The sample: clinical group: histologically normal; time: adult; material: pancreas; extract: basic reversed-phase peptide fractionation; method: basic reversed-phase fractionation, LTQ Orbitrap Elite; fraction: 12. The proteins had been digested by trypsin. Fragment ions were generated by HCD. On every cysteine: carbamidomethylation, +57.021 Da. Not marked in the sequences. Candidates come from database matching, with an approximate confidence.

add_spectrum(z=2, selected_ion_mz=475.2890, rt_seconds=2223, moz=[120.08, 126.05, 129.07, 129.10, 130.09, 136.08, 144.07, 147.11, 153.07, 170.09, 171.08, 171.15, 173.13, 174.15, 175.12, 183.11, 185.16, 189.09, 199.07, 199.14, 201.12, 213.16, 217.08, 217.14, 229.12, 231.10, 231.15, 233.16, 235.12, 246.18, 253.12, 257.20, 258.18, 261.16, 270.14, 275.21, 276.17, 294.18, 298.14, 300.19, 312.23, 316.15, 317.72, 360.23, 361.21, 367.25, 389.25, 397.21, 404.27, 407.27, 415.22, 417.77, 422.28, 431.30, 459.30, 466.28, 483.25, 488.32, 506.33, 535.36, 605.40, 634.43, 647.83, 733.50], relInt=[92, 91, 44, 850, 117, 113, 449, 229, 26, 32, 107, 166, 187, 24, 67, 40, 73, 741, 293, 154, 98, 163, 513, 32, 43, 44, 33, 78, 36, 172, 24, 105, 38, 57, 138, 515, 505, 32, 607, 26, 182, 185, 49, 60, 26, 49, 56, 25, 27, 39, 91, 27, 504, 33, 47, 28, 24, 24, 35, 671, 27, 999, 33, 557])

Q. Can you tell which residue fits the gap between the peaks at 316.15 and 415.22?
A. Delta = 99.07; match: valine (V) (residue mass 99.07).

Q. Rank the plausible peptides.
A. DTVVLFKK
How sure: almost certain

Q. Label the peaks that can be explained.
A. 120.08 is immonium F, 129.10 is y(1)-18, 130.09 is y(1)-17, 147.11 is y(1), 171.15 is internal-VV-28, 173.13 is internal-TV-28, 183.11 is internal-TV-18, 185.16 is internal-VL-28, 189.09 is a(2), 199.07 is b(2)-18, 199.14 is internal-VV, 201.12 is internal-TV, 213.16 is internal-VL, 217.08 is b(2), 233.16 is internal-LF-28, 257.20 is y(2)-18, 258.18 is y(2)-17, 261.16 is internal-LF, 275.21 is y(2), 276.17 is internal-FK, 298.14 is b(3)-18, 300.19 is internal-TVV, 312.23 is internal-VVL, 316.15 is b(3), 317.72 is y(5)^2, 360.23 is internal-VLF, 367.25 is y(6)^2, 389.25 is internal-LFK, 397.21 is b(4)-18, 404.27 is y(3)-18, 415.22 is b(4), 417.77 is y(7)^2, 422.28 is y(3), 459.30 is internal-VVLF, 466.28 is precursor-18^2, 488.32 is internal-VLFK, 535.36 is y(4), 634.43 is y(5), 733.50 is y(6)

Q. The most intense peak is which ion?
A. m/z 634.43, ion y(5), the last 5 residues (VLFKK), charge 1+.

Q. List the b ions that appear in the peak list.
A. b2, b3 and b4.

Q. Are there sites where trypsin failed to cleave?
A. Missed after K7; count 1.